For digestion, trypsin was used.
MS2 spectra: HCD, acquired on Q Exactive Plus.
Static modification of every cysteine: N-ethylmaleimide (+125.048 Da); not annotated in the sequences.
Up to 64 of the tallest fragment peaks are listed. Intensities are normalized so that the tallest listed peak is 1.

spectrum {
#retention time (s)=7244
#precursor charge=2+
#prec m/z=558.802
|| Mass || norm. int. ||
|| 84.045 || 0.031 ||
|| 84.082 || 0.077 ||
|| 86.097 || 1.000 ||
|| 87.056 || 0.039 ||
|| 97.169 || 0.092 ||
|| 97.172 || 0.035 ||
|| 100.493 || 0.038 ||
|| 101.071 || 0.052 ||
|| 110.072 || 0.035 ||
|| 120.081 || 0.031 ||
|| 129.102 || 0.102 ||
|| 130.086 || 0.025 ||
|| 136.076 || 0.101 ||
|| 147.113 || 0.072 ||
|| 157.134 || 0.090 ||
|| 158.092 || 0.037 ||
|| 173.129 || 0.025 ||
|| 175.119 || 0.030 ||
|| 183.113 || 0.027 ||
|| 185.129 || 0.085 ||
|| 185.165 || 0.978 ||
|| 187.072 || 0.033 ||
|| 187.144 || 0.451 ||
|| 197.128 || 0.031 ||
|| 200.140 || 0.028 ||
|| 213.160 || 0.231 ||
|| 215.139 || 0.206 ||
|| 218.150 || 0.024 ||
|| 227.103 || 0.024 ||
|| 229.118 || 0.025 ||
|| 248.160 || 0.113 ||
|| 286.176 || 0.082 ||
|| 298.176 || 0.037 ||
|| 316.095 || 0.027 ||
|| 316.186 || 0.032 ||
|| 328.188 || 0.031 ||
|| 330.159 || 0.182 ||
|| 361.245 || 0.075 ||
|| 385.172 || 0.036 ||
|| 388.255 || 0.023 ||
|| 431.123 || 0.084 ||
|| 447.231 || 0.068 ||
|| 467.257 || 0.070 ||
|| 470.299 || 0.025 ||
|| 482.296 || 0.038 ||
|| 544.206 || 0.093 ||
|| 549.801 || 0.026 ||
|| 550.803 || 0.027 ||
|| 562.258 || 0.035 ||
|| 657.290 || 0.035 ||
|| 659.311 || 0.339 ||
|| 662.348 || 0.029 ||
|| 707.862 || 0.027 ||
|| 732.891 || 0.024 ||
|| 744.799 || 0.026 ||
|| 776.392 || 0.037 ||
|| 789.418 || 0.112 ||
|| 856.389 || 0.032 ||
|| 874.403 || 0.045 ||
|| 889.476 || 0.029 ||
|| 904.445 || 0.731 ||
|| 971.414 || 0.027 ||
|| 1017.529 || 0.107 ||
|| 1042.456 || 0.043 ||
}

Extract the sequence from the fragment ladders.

The precursor at m/z 558.802 with charge 2+ has a neutral mass of 1115.589 Da.

y ladder, starting at 19.018 for water plus a proton, read from the C-terminus:
y1 147.113: +128.095 = K
y2 248.160: +101.047 = T
y3 361.245: +113.085 = L/I
y? 789.418: +428.173 = a gap, not read here
y? 904.445: +115.027 = D
y? 1017.529: +113.084 = L/I
Subtracting the last y ion from MH+: 99.07 = V

b ladder, read from the N-terminal end, beginning with a proton (1.007):
b2 213.160: +212.153 = maybe L/I + V; order not shown
b3 328.188: +115.028 = D

Result: VLD{428.173}LTK, incomplete where a mass is shown. L = Leu or Ile.

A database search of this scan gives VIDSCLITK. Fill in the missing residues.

428.173 Da is SC[+125.0477]L, whose residues add up to 428.173.
The whole peptide comes to 1115.590 Da, against 1115.589 measured.

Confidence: almost certain
Annotation:
- immonium L/I, 86.097
- a2, 185.165
- y7, 904.445
- int(IT-CO), 187.144
- b2, 213.160
- int(IT), 215.139
- y2, 248.160
- y6, 789.418
- y8, 1017.529
- y1-H2O, 129.102
- int(IDSC), 544.206
- int(DSC), 431.123
- immonium K-NH3, 84.082
- y3, 361.245
- y1, 147.113
- int(IT-H2O), 197.128
- b3, 328.188
- int(SC), 316.095
- precursor-H2O^2+, 549.801
- int(ID), 229.118
- y1-NH3, 130.086